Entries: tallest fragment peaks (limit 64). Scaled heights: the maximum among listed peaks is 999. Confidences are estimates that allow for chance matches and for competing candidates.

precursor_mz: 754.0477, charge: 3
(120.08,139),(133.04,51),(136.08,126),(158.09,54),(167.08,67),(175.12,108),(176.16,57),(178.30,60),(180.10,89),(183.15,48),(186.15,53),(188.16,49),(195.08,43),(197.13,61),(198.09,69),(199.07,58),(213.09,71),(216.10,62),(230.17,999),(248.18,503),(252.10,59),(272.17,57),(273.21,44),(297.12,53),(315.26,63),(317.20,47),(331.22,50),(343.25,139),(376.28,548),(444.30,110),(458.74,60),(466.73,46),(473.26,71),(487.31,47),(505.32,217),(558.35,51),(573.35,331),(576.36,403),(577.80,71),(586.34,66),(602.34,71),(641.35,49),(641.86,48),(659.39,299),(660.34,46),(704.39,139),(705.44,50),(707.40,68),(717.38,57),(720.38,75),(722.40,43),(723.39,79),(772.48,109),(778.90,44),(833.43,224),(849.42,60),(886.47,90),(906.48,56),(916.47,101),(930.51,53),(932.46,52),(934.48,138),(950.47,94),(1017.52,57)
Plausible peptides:
* [+229.1629]-LTEMETM[+15.9949]QSQLM[+15.9949]AEK[+229.1629] 0.95
Modified residues: a TMT 6/10/11-plex tag on the N-terminus, oxidation on M7, oxidation on M12 and a TMT 6/10/11-plex tag on K15; Monoisotopic mass: 2259.1202 Da; Explained intensity: 56%; From protein: Myosin-9 (Myh9, Q8VDD5); Taxon: Mus musculus; Neutral mass: 2259.121 Da; Residues whose order the peaks leave open: M7-L11
Fragment assignments:
m/z 230.17: tag ion
m/z 315.26: a1
m/z 343.25: b1
m/z 376.28: y1
m/z 444.30: b2
m/z 487.31: y2-18
m/z 505.32: y2
m/z 558.35: y3-18
m/z 573.35: b3
m/z 576.36: y3
m/z 659.39: y4-64
m/z 704.39: b4
m/z 723.39: y4
m/z 772.48: y5-64
m/z 833.43: b5
m/z 906.48: a6
m/z 916.47: b6-18
m/z 934.48: b6
m/z 1017.52: b7-64

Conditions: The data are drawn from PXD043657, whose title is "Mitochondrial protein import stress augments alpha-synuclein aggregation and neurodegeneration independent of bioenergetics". The origin of the sample is Mus musculus. The sample: material: spinal cord, Triton X-100 insoluble fraction; extract: 0.5% Triton X-100 insoluble fraction. Enzyme: trypsin. MS/MS acquired on Orbitrap Fusion Lumos.